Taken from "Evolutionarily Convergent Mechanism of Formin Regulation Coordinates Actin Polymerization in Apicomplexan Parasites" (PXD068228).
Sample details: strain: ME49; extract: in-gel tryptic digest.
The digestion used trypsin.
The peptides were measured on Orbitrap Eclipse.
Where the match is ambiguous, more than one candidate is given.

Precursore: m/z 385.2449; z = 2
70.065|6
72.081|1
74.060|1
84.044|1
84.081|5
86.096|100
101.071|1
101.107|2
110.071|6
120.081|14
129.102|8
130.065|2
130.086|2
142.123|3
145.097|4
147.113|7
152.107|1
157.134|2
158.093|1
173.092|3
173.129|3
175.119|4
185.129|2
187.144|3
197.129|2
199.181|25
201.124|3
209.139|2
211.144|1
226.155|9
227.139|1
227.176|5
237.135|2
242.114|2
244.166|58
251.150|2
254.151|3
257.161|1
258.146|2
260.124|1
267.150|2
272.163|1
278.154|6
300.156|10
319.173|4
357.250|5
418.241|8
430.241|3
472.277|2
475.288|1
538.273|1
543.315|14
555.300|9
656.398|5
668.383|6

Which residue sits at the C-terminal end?
K, lysine.

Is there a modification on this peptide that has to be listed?
The answer is no.

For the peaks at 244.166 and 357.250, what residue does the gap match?
A residue mass of 113.084, that of leucine or isoleucine (L/I), matches the observed gap of 113.084.

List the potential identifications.
1) LLADIPK - firm

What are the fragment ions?
y1 at 147.113 | y2 at 244.166 | y3 at 357.250 | y4 at 472.277 | y5 at 543.315 | y5(2+) at 272.163 | y6 at 656.398 | b2 at 227.176 | y1-18 at 129.102 | y1-17 at 130.086 | y2-18 at 226.155 | y2-17 at 227.139 | a2 at 199.181 | int. LA-28 at 157.134 | int. LA at 185.129 | int. IP at 211.144 | int. LAD at 300.156 | Imm-P at 70.065 | Imm-K-17 at 84.081 | Imm-L/I at 86.096 | Imm-K at 101.107
Apparently also in the isolation window: LTASLLHVGSR, 3+, precursor 385.23. Ions: y1 at 175.119 | y3 at 319.173 | y4 at 418.241 | y5 at 555.300 | y6 at 668.383